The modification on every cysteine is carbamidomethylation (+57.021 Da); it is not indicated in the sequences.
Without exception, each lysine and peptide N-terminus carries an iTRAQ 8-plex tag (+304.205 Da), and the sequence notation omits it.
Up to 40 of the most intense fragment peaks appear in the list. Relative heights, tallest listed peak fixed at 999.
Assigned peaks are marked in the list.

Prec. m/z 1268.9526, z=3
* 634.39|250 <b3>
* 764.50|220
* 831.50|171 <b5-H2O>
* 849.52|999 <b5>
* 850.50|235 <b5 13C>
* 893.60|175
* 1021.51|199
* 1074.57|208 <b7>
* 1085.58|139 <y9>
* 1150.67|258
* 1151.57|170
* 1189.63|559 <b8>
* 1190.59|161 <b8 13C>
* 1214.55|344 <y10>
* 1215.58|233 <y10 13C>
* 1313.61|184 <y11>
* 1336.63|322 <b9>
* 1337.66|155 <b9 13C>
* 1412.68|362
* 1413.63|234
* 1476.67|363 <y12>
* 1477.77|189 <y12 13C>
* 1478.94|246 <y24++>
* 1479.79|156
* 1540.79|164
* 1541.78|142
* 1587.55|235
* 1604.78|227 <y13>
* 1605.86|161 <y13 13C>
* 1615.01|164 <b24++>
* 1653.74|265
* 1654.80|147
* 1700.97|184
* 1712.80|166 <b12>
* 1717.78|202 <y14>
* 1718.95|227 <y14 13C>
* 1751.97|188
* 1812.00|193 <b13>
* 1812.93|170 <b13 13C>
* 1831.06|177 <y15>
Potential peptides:
#1 TVETNPQDFTGW(+31.99)VYLLQYVEQENHLM(+15.99)AAR, likely, 80%
#2 TVETNPQDFTGW(+31.99)VYLLQYVEQENH(+15.99)LMAAR, long shot, 5%

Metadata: Organism of origin: Rattus rattus. Sample conditions: material: INS-1E insulinoma cells; strain: INS-1E. Cleaved with trypsin. The peptide ions were fragmented by CID; the mass spectrometer was LTQ Orbitrap Velos. Fragment masses are of low resolution, good to about 0.5 m/z.